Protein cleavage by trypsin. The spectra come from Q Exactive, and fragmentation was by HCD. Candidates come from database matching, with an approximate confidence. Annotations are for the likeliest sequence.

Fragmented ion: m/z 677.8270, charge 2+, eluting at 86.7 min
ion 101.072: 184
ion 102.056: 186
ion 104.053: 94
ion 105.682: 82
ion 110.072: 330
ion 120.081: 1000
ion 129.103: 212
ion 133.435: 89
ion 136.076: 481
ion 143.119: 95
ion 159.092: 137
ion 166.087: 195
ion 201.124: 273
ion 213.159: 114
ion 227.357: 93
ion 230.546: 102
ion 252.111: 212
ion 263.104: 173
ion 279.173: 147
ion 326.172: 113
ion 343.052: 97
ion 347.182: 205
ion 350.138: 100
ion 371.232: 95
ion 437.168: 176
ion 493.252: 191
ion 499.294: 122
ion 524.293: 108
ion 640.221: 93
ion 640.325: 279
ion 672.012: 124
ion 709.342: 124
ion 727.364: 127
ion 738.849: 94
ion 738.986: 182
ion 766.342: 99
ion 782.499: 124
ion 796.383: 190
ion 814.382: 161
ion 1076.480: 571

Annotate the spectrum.
imm(Q) at 101.072; imm(H) at 110.072; imm(F) at 120.081; y1+ at 166.087; b2+ at 252.111; FD internal at 263.104; y2+ at 279.173; b3-H2O+ at 347.182; SFD internal at 350.138; SSFD internal at 437.168; b4+ at 493.252; b5+ at 640.325; b6-H2O+ at 709.342; b6+ at 727.364; b7-H2O+ at 796.383; b7+ at 814.382; b9+ at 1076.480

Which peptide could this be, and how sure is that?
HNIQFSSFDIF (0.99)

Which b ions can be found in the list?
b2, b4, b5, b6, b7 and b9.

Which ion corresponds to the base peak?
mz=120.081; ion=imm(F); description=the immonium ion of phenylalanine

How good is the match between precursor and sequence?
Using the theoretical m/z of 677.8250, one obtains an error of +3.0 ppm.

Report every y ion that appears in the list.
y1 and y2.